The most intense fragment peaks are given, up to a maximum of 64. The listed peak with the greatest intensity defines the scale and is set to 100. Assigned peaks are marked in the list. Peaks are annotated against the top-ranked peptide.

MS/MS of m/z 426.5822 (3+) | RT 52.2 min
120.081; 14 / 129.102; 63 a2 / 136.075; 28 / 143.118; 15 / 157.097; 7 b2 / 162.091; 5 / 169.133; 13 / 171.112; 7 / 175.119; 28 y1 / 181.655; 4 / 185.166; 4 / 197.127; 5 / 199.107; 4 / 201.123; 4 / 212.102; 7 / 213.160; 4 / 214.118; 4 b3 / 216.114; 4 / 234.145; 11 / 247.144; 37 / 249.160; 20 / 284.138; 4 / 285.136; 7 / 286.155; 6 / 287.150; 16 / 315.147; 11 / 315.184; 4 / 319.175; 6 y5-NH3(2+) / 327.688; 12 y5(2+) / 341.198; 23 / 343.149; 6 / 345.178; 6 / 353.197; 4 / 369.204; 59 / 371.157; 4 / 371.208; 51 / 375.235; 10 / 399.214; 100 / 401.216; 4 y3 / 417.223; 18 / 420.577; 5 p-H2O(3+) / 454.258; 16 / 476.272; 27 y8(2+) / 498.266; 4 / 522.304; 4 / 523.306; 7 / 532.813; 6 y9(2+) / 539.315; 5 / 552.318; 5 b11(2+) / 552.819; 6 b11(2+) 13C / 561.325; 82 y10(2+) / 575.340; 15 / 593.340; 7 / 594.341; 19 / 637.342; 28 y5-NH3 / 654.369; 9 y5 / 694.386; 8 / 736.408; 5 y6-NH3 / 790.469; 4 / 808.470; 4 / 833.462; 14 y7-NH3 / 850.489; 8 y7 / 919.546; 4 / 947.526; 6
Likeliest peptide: GVGLTPVPRPER, 99%
PTMs: none
Molecular formula: C56H96N18O16
Explained intensity: 34%
Backbone bonds with an ion: 7 of 11
Protein match: Probable membrane protein (Rv1920, O53962)
Residues: 213-224
Taxon: Mycobacterium tuberculosis

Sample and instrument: Sample: Mycobacterium tuberculosis H37Rv. Proteins were digested with trypsin. For these measurements the instrument was Orbitrap Eclipse.